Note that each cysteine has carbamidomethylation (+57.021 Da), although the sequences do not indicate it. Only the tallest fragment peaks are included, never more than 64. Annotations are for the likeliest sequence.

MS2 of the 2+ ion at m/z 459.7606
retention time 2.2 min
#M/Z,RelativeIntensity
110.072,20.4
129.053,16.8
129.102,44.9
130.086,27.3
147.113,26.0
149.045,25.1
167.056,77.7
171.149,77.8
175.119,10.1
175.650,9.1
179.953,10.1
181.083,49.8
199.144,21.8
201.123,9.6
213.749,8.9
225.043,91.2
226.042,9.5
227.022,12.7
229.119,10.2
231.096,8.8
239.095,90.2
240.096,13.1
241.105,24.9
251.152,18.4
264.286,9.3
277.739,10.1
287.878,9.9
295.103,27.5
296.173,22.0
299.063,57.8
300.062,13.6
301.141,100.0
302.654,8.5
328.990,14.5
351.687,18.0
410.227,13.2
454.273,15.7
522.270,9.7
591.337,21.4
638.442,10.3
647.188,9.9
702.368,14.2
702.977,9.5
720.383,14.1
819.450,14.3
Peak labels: y(1) +K = 147.113; y(4) +GHI = 454.273; y(5) +H = 591.337; y(5)++ = 296.173; y(6) +E = 720.383; y(7) +V = 819.450; y(7)++ = 410.227; b(2) +VV = 199.144; b(5) +EHG = 522.270; y(1)-H2O = 129.102; y(1)-NH3 = 130.086; y(6)-H2O = 702.368; y(6)-H2O++ = 351.687; a(2) = 171.149; immonium H = 110.072
Top hit: VVEHGHIK (99%)
Modified residues: none
Share of listed intensity explained: 32%
Backbone bonds with an ion: 6 of 7
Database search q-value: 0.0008
Source protein: Transcobalamin-2 (TCO2, C0H8M3)

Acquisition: The sample analysed here came from Salmo salar. Proteins were proteolysed with trypsin. Recorded with HCD fragmentation (instrument: Q Exactive).